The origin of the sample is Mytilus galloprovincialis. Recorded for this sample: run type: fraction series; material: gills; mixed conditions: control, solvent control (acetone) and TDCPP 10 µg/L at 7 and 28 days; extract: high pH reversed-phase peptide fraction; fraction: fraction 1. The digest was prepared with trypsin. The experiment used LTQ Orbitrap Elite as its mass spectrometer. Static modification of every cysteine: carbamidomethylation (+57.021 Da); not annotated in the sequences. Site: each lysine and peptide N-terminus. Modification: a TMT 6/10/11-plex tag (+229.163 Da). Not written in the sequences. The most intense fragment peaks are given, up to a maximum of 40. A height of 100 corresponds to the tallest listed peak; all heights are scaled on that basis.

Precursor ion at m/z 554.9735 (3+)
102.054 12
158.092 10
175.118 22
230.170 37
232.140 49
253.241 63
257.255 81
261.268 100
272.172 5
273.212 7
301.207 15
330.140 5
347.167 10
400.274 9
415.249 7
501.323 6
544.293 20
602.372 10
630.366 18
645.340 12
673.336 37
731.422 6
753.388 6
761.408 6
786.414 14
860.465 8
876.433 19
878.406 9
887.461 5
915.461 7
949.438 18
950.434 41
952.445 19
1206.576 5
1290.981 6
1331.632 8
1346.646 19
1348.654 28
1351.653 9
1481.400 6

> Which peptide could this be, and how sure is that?
ANEELEESKR - 99%

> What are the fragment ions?
  175.118 y1
  301.207 b1
  415.249 b2
  544.293 b3
  673.336 b4
  786.414 b5
  915.461 b6
  158.092 y1-NH3
  731.422 y4-NH3
  860.465 y5-NH3
  273.212 a1
  645.340 a4
  887.461 a6
  102.054 immonium E
  230.170 cleaved tag

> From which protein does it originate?
Amphiphysin (MGAL_10B030409, A0A8B6E4C0), residues 100 to 109.